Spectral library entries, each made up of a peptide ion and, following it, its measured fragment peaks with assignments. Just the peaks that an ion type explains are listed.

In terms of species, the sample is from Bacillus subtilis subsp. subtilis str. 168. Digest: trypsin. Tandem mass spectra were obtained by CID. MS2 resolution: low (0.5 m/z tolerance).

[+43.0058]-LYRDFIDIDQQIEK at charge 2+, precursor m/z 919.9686
591.3  12 b4
627.4  14 y5-H2O
628.4  38 y5-NH3
645.4  63 y5
760.5  32 y6
834.5  10 b6-NH3
842.0  11 y13^2
851.5  39 b6
852.5  16 b6+i
873.6  100 y7
874.5  29 y7+i
949.5  34 b7-NH3
950.6  16 b7-NH3+i
966.6  95 b7
967.6  34 b7+i
988.7  27 y8
989.7  15 y8+i
1062.7  16 b8-NH3
1079.6  37 b8
1080.7  26 b8+i
1101.7  14 y9
1102.8  9 y9+i
1177.7  57 b9-NH3
1178.6  27 b9-NH3+i
1194.8  75 b9
1195.7  43 b9+i
1248.7  16 y10
1249.8  10 y10+i
1450.9  16 b11
1452.0  12 b11+i
1563.9  20 b12
1564.9  12 b12+i
Match confidence: 85%